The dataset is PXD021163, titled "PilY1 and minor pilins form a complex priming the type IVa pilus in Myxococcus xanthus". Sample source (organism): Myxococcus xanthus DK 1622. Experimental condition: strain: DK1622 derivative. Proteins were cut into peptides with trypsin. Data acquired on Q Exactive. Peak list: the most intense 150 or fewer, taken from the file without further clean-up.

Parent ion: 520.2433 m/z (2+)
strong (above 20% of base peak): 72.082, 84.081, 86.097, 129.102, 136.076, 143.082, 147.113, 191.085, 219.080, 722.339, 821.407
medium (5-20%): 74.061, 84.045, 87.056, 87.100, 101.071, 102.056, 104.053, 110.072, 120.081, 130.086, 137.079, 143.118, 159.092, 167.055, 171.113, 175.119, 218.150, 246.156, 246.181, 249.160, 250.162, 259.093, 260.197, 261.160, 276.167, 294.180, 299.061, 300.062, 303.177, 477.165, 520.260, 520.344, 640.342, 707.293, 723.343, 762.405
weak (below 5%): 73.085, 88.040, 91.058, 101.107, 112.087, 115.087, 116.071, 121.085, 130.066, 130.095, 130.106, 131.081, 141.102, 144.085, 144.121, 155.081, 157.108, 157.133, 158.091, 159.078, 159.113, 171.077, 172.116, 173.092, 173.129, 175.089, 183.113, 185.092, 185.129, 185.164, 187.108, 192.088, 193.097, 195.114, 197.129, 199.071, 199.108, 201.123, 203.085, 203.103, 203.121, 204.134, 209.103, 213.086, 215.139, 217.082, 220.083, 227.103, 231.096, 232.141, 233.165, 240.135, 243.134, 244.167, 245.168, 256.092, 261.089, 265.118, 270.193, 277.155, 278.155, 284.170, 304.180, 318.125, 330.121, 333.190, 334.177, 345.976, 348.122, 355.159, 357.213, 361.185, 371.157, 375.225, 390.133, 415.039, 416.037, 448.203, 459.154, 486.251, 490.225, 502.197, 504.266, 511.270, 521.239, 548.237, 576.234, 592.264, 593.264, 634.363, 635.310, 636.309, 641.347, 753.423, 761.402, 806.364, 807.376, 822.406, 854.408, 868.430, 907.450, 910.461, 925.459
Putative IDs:
  SMVSMEEVK (99%)
Mods: none
Molecular formula: C42H74N10O16S2
Monoisotopic mass: 1038.4726 Da
Precursor mass error: -0.5 ppm
Explained intensity: 38%
Bonds covered: 7 of 8
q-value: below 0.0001
Source protein: Membrane protein insertase YidC (yidC, Q1CVG1)
Location: 421-429
Taxon: Myxococcus xanthus
Measured neutral mass: 1038.472 Da
Order not fixed by the main ion series: S1-M2
Interpreted peaks:
72.082,imm. V
73.085,imm. V isotope
84.045,imm. E-H2O
84.081,imm. K-NH3
101.107,imm. K
102.056,imm. E
104.053,imm. M
129.102,y1-H2O
130.086,y1-NH3
147.113,y1
191.085,a2
192.088,a2 isotope
219.080,b2
220.083,b2 isotope
246.181,y2
348.122,internal-SME
357.213,y3-H2O
375.225,y3
390.133,internal-MEE
477.165,internal-SMEE
486.251,y4-H2O
504.266,y4
635.310,y5
636.309,y5 isotope
722.339,y6
723.343,y6 isotope
821.407,y7
822.406,y7 isotope
Probably mixed in: RIPGTDIVDNSDTR (3+), giving y1 175.119, b2 270.193, y2 276.167, y5 592.264, b6 640.342, y6 707.293, b7 753.423, y7 806.364